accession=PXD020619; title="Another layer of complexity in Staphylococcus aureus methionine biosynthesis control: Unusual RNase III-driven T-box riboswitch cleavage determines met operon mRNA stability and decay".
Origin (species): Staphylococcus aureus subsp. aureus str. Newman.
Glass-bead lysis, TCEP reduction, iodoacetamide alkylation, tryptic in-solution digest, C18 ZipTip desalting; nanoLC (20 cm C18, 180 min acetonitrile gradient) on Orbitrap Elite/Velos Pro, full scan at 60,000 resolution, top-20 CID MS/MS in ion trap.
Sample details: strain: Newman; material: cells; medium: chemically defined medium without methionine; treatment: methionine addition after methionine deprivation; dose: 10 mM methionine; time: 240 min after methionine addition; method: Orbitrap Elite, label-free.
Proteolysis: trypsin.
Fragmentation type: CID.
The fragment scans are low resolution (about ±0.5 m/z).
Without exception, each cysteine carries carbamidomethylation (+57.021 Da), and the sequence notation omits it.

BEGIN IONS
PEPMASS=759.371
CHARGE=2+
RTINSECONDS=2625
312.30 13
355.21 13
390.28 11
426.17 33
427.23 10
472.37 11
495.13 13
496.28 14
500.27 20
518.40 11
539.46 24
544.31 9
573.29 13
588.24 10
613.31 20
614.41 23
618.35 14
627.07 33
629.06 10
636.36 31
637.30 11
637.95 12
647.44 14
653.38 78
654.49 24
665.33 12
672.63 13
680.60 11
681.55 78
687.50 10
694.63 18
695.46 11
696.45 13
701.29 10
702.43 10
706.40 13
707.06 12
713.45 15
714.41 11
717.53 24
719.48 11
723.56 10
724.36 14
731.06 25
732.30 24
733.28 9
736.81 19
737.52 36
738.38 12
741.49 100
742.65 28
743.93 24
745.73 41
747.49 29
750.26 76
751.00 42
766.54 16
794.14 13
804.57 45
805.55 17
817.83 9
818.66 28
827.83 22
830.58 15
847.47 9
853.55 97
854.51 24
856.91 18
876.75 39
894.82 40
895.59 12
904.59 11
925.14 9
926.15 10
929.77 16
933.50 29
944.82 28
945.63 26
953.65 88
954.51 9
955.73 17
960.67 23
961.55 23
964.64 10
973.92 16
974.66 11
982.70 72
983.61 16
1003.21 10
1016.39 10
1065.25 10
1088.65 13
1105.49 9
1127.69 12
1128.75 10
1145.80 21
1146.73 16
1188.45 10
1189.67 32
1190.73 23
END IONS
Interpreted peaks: {"312.30": "y2", "355.21": "b4-H2O", "426.17": "y3", "427.23": "y3 13C", "518.40": "b5-H2O", "539.46": "y4", "653.38": "y5", "654.49": "y5 13C", "665.33": "b6", "681.55": "y11(2+)", "731.06": "y12(2+)", "750.26": "p-H2O(2+)", "766.54": "y6", "847.47": "b8-H2O", "853.55": "y7", "854.51": "y7 13C", "982.70": "y8", "983.61": "y8 13C", "1145.80": "y9", "1146.73": "y9 13C"}
Peptide call: GVSEYESININHR
Match confidence: 99%
Mods: none | Chemical formula: C64H100N20O23 | Theoretical neutral mass: 1516.7270 Da | From protein: Uncharacterized protein (NWMN_1381, A0A0H3KGK7)